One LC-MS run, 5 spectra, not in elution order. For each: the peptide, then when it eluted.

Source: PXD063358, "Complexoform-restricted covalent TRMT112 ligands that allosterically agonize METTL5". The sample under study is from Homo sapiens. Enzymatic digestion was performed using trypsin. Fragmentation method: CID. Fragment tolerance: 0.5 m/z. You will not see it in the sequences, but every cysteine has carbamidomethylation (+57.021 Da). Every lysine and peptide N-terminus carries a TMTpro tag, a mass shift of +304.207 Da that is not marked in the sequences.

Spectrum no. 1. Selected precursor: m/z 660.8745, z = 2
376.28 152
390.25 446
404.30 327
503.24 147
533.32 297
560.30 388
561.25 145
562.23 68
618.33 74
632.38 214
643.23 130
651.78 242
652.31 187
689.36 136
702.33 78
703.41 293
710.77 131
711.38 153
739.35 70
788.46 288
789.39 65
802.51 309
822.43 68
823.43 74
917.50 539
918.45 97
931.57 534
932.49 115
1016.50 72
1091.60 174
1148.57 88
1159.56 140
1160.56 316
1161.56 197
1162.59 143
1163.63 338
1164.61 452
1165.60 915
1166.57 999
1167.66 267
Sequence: VEVAVESQR [high]
Fragment matches: 390.25 y3, 618.33 y5, 689.36 y6, 788.46 y7, 917.50 y8, 404.30 b1, 533.32 b2, 632.38 b3, 703.41 b4, 802.51 b5, 931.57 b6, 376.28 a1, 651.78 precursor-H2O++, 789.39 y7 isotope, 918.45 y8 isotope, 932.49 b6 isotope
Retention time: 34.0 min

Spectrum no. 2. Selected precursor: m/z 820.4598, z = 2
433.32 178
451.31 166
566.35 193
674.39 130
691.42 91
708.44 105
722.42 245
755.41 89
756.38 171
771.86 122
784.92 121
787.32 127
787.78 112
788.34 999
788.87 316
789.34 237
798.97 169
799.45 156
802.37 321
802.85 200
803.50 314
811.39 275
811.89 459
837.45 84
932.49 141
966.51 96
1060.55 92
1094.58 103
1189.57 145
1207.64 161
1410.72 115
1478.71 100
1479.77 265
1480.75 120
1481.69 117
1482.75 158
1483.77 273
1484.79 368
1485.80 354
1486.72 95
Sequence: QLQEEQEK [high]
Fragment matches: 451.31 y1, 708.44 y3, 837.45 y4, 966.51 y5, 1094.58 y6, 1207.64 y7, 674.39 b3, 932.49 b5, 1060.55 b6, 1189.57 b7, 691.42 y3-NH3, 433.32 b1 or y1-H2O, 811.89 precursor-H2O++
Retention time: 27.3 min

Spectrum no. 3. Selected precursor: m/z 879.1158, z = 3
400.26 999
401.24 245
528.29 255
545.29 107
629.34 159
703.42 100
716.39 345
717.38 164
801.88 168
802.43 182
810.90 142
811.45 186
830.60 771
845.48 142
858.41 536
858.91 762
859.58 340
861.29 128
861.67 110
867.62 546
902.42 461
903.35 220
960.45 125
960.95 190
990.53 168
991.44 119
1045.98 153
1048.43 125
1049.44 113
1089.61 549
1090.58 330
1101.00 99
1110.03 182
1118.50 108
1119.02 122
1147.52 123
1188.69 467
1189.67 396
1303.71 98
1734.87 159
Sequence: ENLTDLVVDTDTLGESTQPQR [high]
Fragment matches: 400.26 y3, 528.29 y4, 629.34 y5, 716.39 y6, 845.48 y7, 902.42 y8, 990.53 b6, 1089.61 b7, 545.29 b7++, 1188.69 b8, 1303.71 b9, 810.90 b12++, 867.62 b13++, 960.95 b15++, 1119.02 b18++, 801.88 b12-H2O++, 858.41 b13-H2O++, 1045.98 b17-H2O++ or b17-NH3++, 1110.03 b18-H2O++ or b18-NH3++, 401.24 y3 isotope, 717.38 y6 isotope, 903.35 y8 isotope, 991.44 b6 isotope, 1090.58 b7 isotope, 1189.67 b8 isotope
Retention time: 106.4 min

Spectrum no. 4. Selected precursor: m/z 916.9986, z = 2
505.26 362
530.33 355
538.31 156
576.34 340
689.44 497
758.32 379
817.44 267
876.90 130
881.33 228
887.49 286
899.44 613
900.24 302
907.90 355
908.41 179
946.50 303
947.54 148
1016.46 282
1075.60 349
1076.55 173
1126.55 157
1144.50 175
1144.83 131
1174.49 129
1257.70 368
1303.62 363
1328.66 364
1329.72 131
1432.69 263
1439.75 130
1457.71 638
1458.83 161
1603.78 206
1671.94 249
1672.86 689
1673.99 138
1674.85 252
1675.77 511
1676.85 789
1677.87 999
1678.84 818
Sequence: AEALQEEVEELLR [high]
Fragment matches: 530.33 y4, 758.32 y6, 887.49 y7, 1016.46 y8, 1144.50 y9, 1257.70 y10, 1328.66 y11, 1457.71 y12, 505.26 b2, 576.34 b3, 689.44 b4, 817.44 b5, 946.50 b6, 1075.60 b7, 1174.49 b8, 1303.62 b9, 1432.69 b10, 1126.55 y9-H2O, 1439.75 y12-H2O, 907.90 precursor-H2O++, 947.54 b6 isotope, 1076.55 b7 isotope, 1329.72 y11 isotope, 1458.83 y12 isotope
Retention time: 151.2 min

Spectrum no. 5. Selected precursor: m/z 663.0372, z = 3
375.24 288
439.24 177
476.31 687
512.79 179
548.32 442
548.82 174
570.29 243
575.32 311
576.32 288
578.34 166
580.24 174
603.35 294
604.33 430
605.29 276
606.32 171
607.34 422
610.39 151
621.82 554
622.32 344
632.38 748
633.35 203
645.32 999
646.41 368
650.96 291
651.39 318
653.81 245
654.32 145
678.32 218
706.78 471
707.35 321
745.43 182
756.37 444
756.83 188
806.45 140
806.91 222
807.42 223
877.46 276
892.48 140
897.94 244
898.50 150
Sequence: GFTPVAFAM(+15.99)LGVTTVR [high]
Fragment matches: 375.24 y3, 476.31 y4, 575.32 y5, 632.38 y6, 745.43 y7, 892.48 y8, 610.39 b3, 806.45 b5, 877.46 b6, 548.32 b8++, 621.82 b9++, 678.32 b10++, 706.78 b11++, 756.37 b12++, 807.42 b13++, 633.35 y6 isotope
Retention time: 131.1 min